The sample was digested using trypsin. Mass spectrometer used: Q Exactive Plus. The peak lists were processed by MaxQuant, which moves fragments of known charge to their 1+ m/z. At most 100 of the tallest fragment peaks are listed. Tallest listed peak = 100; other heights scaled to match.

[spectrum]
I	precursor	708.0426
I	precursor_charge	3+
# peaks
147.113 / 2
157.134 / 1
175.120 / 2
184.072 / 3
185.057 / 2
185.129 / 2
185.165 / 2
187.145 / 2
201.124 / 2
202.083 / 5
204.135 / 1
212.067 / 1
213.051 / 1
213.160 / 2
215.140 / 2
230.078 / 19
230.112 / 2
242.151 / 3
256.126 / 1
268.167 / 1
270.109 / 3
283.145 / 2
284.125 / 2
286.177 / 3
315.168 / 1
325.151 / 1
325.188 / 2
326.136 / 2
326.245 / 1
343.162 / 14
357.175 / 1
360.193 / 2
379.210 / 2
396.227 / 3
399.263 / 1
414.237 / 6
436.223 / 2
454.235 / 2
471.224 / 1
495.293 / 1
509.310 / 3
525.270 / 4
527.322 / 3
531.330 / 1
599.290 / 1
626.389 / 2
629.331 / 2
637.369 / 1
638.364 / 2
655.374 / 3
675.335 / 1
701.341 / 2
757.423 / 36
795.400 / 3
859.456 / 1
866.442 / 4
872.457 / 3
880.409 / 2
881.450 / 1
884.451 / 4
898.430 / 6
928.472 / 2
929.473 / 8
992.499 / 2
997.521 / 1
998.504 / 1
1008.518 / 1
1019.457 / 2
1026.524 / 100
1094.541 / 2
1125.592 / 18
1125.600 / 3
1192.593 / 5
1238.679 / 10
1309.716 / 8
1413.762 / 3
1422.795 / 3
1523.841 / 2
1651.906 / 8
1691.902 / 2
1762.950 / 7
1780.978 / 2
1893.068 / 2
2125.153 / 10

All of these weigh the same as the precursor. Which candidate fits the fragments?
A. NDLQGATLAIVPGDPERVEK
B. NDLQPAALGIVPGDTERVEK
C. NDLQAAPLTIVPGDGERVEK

A; NDLQGATLAIVPGDPERVEK. In terms of matched b and y ions, the counts are 17 for A, 7 for B and 7 for C.

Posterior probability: 0.99
What each peak is:
- 1026.52: y9
- 757.42: y6
- 230.08: b2
- 1125.59: y10
- 343.16: b3
- 1238.68: y11
- 1309.72: y12
- 929.47: y8
- 1651.91: y16
- 1762.95: y17-NH3
- 202.08: a2
- 866.44: b9-H2O
- 884.45: b9
- 270.11: internal PGD
- 795.40: b8-H2O
- 872.46: y7
- 242.15: internal LQ
- 1422.80: y13
- 286.18: internal ATL
- 187.15: internal TL-CO
- 147.11: y1
- 326.14: b3-NH3
- 185.13: internal LA
- 1523.84: y14
- 185.17: internal IV-CO
- 215.14: internal TL
- 213.16: internal IV
- 1893.07: y18
- 315.17: a3
- 1008.52: y9-H2O
- 357.18: internal DLQ
- 399.26: internal TLAI
- 325.15: b3-H2O
- 157.13: internal LA-CO
- 212.07: b2-H2O
- 531.33: y4
- 268.17: internal ATL-H2O
- 213.05: b2-NH3
- 471.22: b4